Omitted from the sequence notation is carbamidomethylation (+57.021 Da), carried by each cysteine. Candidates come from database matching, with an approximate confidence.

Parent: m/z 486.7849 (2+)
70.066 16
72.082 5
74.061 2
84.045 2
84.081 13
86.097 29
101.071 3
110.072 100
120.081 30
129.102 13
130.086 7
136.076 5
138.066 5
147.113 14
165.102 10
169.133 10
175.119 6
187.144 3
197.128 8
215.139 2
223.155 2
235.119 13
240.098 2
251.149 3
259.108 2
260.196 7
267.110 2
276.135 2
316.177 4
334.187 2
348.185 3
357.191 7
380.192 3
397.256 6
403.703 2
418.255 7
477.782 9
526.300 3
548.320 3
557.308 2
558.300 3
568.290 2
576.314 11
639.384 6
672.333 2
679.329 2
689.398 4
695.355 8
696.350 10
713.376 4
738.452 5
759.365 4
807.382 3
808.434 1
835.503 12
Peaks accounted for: y1 +K at 147.11; y2 +L at 260.20; y3 +H at 397.26; y4 +E at 526.30; y5 +I at 639.38; y6 +V at 738.45; y7 +P at 835.50; y7++ at 418.26; b2 +HP at 235.12; b3 +V at 334.19; b5 +IE at 576.31; b6 +H at 713.38; b6++ at 357.19; y1-H2O at 129.10; y1-NH3 at 130.09; b3-H2O at 316.18; b5-H2O at 558.30; b6-H2O++ at 348.19; a5 at 548.32; parent-H2O++ at 477.78; internal PV-CO at 169.13; internal PV at 197.13; internal HL-CO at 223.16; internal HL at 251.15; internal EH at 267.11; internal IEH at 380.19; internal PVIEHL at 689.40; imm. P at 70.07; imm. V at 72.08; imm. E-H2O at 84.05; imm. K-NH3 at 84.08; imm. L/I at 86.10; imm. H at 110.07
Peptide call: HPVIEHLK
Est. probability: 0.99
Modifications: none | Molecular formula: C45H73N13O11 | Monoisotopic mass: 971.5553 Da | Bond coverage: 7 of 7 | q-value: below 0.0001 | Protein match: Chaperone protein HtpG (htpG, Q1CZI7) | Measured neutral mass: 971.555 Da | Stretches of unproven order: none

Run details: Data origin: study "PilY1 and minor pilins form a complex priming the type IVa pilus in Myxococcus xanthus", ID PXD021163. In terms of species, the sample is from Myxococcus xanthus DK 1622. The protease used was trypsin. Spectrometer: Q Exactive.